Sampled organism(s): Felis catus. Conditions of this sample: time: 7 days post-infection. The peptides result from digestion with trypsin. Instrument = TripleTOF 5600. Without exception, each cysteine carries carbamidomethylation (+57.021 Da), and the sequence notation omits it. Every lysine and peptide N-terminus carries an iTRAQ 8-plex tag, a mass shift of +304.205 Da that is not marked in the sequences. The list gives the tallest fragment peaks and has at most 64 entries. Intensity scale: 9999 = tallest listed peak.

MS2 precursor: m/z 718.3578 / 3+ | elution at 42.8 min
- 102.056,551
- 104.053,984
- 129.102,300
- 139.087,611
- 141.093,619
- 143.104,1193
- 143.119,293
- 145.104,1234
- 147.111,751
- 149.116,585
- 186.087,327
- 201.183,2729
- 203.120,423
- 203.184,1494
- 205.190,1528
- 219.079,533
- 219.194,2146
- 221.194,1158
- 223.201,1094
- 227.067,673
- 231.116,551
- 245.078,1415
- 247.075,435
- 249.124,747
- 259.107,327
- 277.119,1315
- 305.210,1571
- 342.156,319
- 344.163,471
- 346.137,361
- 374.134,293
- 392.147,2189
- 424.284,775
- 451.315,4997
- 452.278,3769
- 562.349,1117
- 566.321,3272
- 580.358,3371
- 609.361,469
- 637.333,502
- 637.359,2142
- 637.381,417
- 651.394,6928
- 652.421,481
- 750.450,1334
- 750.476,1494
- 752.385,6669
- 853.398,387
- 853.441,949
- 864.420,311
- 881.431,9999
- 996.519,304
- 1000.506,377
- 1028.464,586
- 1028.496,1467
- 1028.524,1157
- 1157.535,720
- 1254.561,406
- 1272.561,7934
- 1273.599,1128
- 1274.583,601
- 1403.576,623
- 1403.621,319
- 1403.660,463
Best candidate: FNADEFEDMVAEK, probability 99%
Intensity explained: 68%; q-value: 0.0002; From protein: Ribosomal protein L10e/L16 domain-containing protein (RPL10, A0ABI7VUF4); Residues: 176-188; Protein's organism: Felis catus; Residues whose order the peaks leave open: M9-V10
Peak identities:
  451.315 y1
  580.358 y2
  651.394 y3
  996.519 y6
  452.278 b1
  566.321 b2
  637.359 b3
  752.385 b4
  881.431 b5
  1028.496 b6
  1157.535 b7
  1272.561 b8
  562.349 y2-H2O
  1254.561 b8-H2O
  424.284 a1
  609.361 a3
  1000.506 a6
  186.087 int(NA)
  203.120 int(MV-CO)
  219.079 int(DM-CO)
  227.067 int(DE-H2O)
  231.116 int(MV)
  245.078 int(DE)
  247.075 int(DM)
  249.124 int(EF-CO)
  259.107 int(EF-H2O)
  277.119 int(EF)
  102.056 imm E
  104.053 imm M
  305.210 intact tag